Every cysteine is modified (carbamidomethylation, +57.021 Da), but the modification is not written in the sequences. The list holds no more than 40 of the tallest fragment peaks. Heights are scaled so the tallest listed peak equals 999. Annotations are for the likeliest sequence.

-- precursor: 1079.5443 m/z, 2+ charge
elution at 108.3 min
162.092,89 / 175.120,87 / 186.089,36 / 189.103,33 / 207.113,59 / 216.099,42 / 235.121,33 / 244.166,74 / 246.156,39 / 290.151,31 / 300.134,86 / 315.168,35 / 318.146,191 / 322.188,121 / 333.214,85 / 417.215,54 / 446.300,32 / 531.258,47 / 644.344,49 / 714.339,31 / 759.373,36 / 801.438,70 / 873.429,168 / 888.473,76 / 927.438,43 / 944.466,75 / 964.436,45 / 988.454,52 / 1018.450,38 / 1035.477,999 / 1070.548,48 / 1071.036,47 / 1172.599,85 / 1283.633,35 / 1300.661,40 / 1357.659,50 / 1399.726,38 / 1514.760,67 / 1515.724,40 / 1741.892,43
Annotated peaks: 333.214 = y3 +SVK, 446.300 = y4 +I, 801.438 = y7 +PEE, 888.473 = y8 +S, 1172.599 = y10 +HF, 1300.661 = y11 +Q, 1399.726 = y12 +V, 1514.760 = y13 +D, 1741.892 = y15 +NL, 318.146 = b2 +(+42.01)-FQ, 417.215 = b3 +V, 531.258 = b4 +N, 644.344 = b5 +L, 759.373 = b6 +D, 1357.659 = b11, 1283.633 = y11-NH3, 300.134 = b2-H2O, 162.092 = a1, 290.151 = a2, 1070.548 = prec-H2O++, 1071.036 = prec-NH3++
Peptide candidates: {"(+42.01)-FQVNLDVQHFSPEEISVK": "fairly high"}
Calculated monoisotopic mass: 2157.0742 Da; Precursor mass error: -0.1 ppm; Matched intensity: 39%; Bond coverage: 11 of 17

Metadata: The sample is from Bombyx mori. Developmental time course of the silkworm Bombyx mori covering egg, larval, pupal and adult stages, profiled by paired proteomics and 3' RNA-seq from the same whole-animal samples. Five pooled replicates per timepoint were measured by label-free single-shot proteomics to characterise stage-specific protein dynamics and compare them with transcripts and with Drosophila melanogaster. Sample conditions: material: whole animal; time: pupa, day 3 post-pupation; stage: pupa. Digestion: trypsin. Instrument used: Orbitrap Exploris 480. Fragmentation used: HCD.